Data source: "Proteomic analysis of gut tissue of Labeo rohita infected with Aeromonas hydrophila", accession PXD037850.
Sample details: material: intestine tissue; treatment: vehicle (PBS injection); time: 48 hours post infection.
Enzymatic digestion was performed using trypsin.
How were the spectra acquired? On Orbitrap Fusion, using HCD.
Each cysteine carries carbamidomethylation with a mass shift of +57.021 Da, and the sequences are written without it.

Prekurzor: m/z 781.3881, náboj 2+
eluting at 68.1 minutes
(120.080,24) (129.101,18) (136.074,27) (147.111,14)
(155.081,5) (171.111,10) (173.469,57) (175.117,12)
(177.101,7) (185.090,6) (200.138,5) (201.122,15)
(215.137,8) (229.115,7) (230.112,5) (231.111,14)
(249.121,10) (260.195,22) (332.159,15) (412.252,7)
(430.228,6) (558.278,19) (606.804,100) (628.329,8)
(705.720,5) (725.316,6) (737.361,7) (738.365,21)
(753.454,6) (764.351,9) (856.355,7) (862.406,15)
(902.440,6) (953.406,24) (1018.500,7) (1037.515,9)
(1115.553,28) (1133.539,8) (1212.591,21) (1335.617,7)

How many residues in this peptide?
Number of residues: 15.

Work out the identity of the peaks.
y1 +K = 147.111 | y2 +L = 260.195 | y8 = 862.406 | y10 +GV = 1018.500 | y11 +P = 1115.553 | y11^2 = 558.278 | y12 +P = 1212.591 | y12^2 = 606.804 | b2 +FT = 249.121 | y1-H2O = 129.101 | b2-H2O = 231.111 | b3-H2O = 332.159 | PG internal = 155.081 | DL-CO internal = 201.122 | DL internal = 229.115 | imm(F) = 120.080

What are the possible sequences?
FTTPPGVSGDDLDLK [99%]

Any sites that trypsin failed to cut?
Zero.

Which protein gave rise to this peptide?
Cytochrome P450 2K1-like protein (ROHU_006305, A0A498MXE9), residues 470 to 484.

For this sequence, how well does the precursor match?
The calculated m/z equals 781.3909; accordingly, the error equals -3.5 ppm.

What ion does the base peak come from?
The peak at m/z 606.804 is assigned to y12^2, which represents the last 12 residues (PPGVSGDDLDLK), charge 2+.